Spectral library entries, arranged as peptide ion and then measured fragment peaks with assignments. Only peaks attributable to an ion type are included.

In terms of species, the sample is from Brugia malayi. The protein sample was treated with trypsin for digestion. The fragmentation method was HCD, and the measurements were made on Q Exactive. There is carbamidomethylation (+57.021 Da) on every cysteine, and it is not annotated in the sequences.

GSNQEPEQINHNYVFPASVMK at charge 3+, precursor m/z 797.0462
<peaks>
101.071 [15] (immonium Q)
102.055 [10] (immonium E)
104.053 [11] (immonium M)
110.071 [29] (immonium H)
120.081 [30] (immonium F)
127.050 [11] (b2-H2O+)
129.102 [24] (y1-H2O+)
130.086 [22] (y1-NH3+)
136.075 [15] (immonium Y)
141.102 [15] (internal PA-CO)
145.060 [10] (b2+)
147.112 [30] (y1+)
169.097 [20] (internal PA)
187.107 [8] (internal SV)
199.107 [15] (internal EP-CO)
227.102 [24] (internal EP)
238.118 [37] (internal PAS-H2O)
240.097 [10] (internal QE-H2O)
241.093 [8] (b3-H2O+)
242.076 [8] (b3-NH3+)
243.108 [22] (internal NQ)
252.108 [22] (internal NH)
256.128 [26] (internal PAS)
258.107 [8] (internal QE)
259.102 [11] (b3+)
278.152 [27] (y2+)
355.160 [36] (internal QEP)
355.195 [7] (internal PASV)
369.151 [11] (b4-H2O+)
387.162 [13] (b4+)
464.251 [9] (y4+)
499.175 [15] (b5-NH3+)
516.203 [19] (b5+)
632.342 [28] (y6+)
703.848 [7] (y12++)
779.410 [25] (y7+)
791.373 [12] (p-NH3+++)
878.475 [10] (y8+)
928.958 [7] (y16-NH3++)
937.465 [100] (y16++)
992.977 [13] (y17-H2O++)
993.484 [18] (y17-H2O++ isotope)
1001.987 [19] (y17++)
1057.504 [9] (y18-NH3++)
1066.015 [9] (y18++)
</peaks>
Confidence in the match: 0.99

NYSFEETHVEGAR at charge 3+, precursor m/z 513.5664
<peaks>
102.055 [10] (immonium E)
110.071 [79] (immonium H)
120.081 [99] (immonium F)
136.075 [100] (immonium Y)
158.092 [18] (y1-NH3+)
175.119 [34] (y1+)
207.112 [54] (internal SF-CO)
209.139 [16] (internal HV-CO)
235.107 [13] (internal SF)
237.133 [10] (internal HV)
239.113 [12] (internal TH)
249.122 [10] (internal FE-CO)
250.118 [56] (a2+)
261.086 [15] (b2-NH3+)
277.117 [7] (internal FE)
278.112 [10] (b2+)
303.177 [25] (y3+)
334.676 [12] (y6++)
385.200 [6] (y7++)
432.219 [27] (y4+)
505.238 [13] (y9-H2O++)
531.288 [33] (y5+)
587.777 [12] (y10++)
631.292 [33] (y11++)
668.346 [20] (y6+)
769.393 [16] (y7+)
898.436 [11] (y8+)
1027.476 [6] (y9+)
</peaks>
Confidence in the match: 0.99

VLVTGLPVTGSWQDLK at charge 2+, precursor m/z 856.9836
<peaks>
101.071 [7] (immonium Q)
129.102 [15] (y1-H2O+)
130.086 [9] (y1-NH3+)
147.112 [10] (y1+)
159.091 [20] (immonium W)
185.164 [38] (a2+)
213.159 [44] (b2+)
240.133 [30] (internal VTG-H2O)
254.149 [9] (internal TGL-H2O)
258.144 [14] (internal VTG)
260.196 [8] (y2+)
272.159 [15] (internal TGL)
280.164 [6] (internal PVT-H2O)
298.175 [10] (internal PVT)
371.228 [22] (internal LVTG)
470.296 [11] (b5+)
486.254 [6] (y4-NH3+)
555.384 [9] (a6+)
565.368 [9] (b6-H2O+)
565.793 [7] (y10++)
583.380 [17] (b6+)
833.411 [10] (y7+)
934.460 [16] (y8+)
1130.581 [100] (y10+)
1300.678 [8] (y12+)
1401.726 [8] (y13+)
</peaks>
Confidence in the match: 0.99

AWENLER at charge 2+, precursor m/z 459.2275
<peaks>
102.055 [14] (immonium E)
112.087 [5] (immonium R-NH3)
158.092 [13] (y1-NH3+)
159.091 [40] (immonium W)
175.119 [53] (y1+)
200.139 [8] (internal NL-CO)
215.138 [5] (internal LE-CO)
226.082 [13] (internal EN-H2O)
228.134 [5] (internal NL)
230.128 [45] (a2+)
243.133 [5] (internal LE)
244.092 [16] (internal EN)
258.123 [29] (b2+)
287.134 [8] (y2-NH3+)
304.160 [10] (y2+)
400.218 [3] (y3-NH3+)
415.194 [5] (y6-NH3++)
417.245 [8] (y3+)
423.707 [4] (y6++)
514.260 [8] (y4-NH3+)
531.287 [37] (y4+)
642.318 [14] (y5-H2O+)
643.305 [7] (y5-NH3+)
660.329 [100] (y5+)
846.408 [4] (y6+)
</peaks>
Confidence in the match: 0.99

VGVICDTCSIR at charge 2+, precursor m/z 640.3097
<peaks>
129.102 [16] (a2+)
133.043 [11] (immonium C(cam))
157.097 [24] (b2+)
158.091 [6] (y1-NH3+)
173.128 [8] (internal SI-CO)
175.118 [28] (y1+)
185.164 [14] (internal VI-CO)
201.123 [4] (internal SI)
213.159 [4] (internal VI)
217.081 [4] (internal DT)
230.059 [4] (internal CS-H2O)
248.069 [4] (internal CS)
256.165 [40] (b3+)
262.084 [3] (internal TC)
270.180 [4] (internal GVI)
271.174 [3] (y2-NH3+)
274.122 [4] (internal IC)
276.064 [10] (internal CD)
288.201 [4] (y2+)
341.254 [9] (a4+)
359.100 [7] (internal CDT-H2O)
369.249 [5] (b4+)
375.233 [10] (y3+)
377.111 [10] (internal CDT)
456.187 [6] (y7++)
512.729 [14] (y8++)
518.235 [3] (y4-NH3+)
535.264 [11] (y4+)
562.263 [3] (y9++)
590.774 [4] (y10++)
636.311 [37] (y5+)
751.337 [37] (y6+)
893.356 [4] (y7-H2O+)
894.347 [3] (y7-NH3+)
911.368 [100] (y7+)
1024.452 [43] (y8+)
1123.520 [3] (y9+)
1180.538 [7] (y10+)
</peaks>
Confidence in the match: 0.99